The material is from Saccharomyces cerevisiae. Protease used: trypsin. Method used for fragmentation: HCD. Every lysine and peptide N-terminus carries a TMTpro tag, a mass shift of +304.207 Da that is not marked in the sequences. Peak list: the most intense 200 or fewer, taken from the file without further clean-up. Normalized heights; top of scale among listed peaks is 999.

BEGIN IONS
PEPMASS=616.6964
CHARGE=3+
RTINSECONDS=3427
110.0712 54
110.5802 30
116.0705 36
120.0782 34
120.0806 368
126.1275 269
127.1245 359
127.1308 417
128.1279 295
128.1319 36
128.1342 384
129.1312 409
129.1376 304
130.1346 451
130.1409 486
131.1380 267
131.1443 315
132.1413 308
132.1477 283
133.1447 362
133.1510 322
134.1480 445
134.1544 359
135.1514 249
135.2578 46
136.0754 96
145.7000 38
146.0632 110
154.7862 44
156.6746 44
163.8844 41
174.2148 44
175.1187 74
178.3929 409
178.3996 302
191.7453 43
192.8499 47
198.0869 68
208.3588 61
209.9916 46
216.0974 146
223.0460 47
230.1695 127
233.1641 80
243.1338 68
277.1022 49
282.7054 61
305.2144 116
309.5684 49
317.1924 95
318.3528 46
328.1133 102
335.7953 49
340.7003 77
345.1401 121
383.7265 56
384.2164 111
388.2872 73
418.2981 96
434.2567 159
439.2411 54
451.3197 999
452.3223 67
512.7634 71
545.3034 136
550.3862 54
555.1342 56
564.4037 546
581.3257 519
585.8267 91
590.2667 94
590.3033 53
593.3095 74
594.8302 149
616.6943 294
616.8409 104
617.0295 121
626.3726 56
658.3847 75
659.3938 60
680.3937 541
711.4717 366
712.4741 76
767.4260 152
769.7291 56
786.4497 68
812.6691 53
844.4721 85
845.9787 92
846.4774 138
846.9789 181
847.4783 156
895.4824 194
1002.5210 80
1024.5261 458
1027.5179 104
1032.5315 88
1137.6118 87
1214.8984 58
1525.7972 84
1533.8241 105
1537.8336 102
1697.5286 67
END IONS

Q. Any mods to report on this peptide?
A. No.

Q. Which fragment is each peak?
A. 451.3197 y1 | 564.4037 y2 | 282.7054 y2++ | 711.4717 y3 | 434.2567 b1 | 581.3257 b2 | 680.3937 b3 | 767.4260 b4 | 895.4824 b5 | 1024.5261 b6 | 1137.6118 b7 | 616.6943 parent+++ | 198.0869 internal SQ-H2O | 216.0974 internal SQ | 243.1338 internal EL | 345.1401 internal SQE | 120.0806 immonium F | 305.2144 tag ion | 126.1275 tag reporter | 127.1245 tag reporter | 127.1308 tag reporter | 128.1279 tag reporter | 128.1319 tag reporter | 128.1342 tag reporter | 129.1312 tag reporter | 129.1376 tag reporter | 130.1346 tag reporter | 130.1409 tag reporter | 131.1380 tag reporter | 131.1443 tag reporter | 132.1413 tag reporter | 132.1477 tag reporter | 133.1447 tag reporter | 133.1510 tag reporter | 134.1480 tag reporter | 134.1544 tag reporter | 135.1514 tag reporter | 452.3223 y1 isotope | 617.0295 parent+++ isotope | 712.4741 y3 isotope

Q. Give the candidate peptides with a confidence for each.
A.
* EFVSQELFIK [99%]

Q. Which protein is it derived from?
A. eIF-2-alpha kinase activator GCN1 (GCN1, P33892), residues 281 to 290.

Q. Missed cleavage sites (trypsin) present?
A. Missed sites: 0.

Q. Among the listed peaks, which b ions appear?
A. b1, b2, b3, b4, b5, b6 and b7.